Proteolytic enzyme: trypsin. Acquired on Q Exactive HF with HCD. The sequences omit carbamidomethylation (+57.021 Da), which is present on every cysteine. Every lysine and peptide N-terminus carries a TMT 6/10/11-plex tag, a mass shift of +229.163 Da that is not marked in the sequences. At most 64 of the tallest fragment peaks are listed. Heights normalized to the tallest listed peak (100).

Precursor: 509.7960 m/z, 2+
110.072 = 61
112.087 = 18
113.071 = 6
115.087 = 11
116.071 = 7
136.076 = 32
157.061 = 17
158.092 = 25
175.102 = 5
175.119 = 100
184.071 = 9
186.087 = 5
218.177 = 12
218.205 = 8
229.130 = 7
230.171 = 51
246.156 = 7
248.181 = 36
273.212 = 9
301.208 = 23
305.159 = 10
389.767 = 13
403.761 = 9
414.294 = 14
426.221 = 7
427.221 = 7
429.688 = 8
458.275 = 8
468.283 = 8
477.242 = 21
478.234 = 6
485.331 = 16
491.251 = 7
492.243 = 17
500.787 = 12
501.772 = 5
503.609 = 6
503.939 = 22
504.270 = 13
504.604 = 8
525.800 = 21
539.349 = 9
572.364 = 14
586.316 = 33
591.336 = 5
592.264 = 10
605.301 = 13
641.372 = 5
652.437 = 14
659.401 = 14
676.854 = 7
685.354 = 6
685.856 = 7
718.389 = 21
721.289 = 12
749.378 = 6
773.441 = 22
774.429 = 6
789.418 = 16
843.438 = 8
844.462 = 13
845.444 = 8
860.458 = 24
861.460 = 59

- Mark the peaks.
  175.119	y1 +R
246.156	y2 +A
605.301	y6
718.389	y7 +L
301.208	b1 +A
414.294	b2 +L
485.331	b3 +A
572.364	b4 +S
659.401	b5 +S
773.441	b6 +N
844.462	b7 +A
158.092	y1-NH3
229.130	y2-NH3
641.372	b5-H2O
273.212	a1
500.787	prec-H2O^2+
112.087	immonium R-NH3
230.171	whole tag

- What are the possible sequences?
  ALASSNAR
P(correct): 0.99
Could also be: none

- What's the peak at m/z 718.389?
  Assignment for m/z 718.389: y7, i.e. the last 7 residues (LASSNAR), charge 1+.

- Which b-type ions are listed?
  b1, b2, b3, b4, b5, b6 and b7.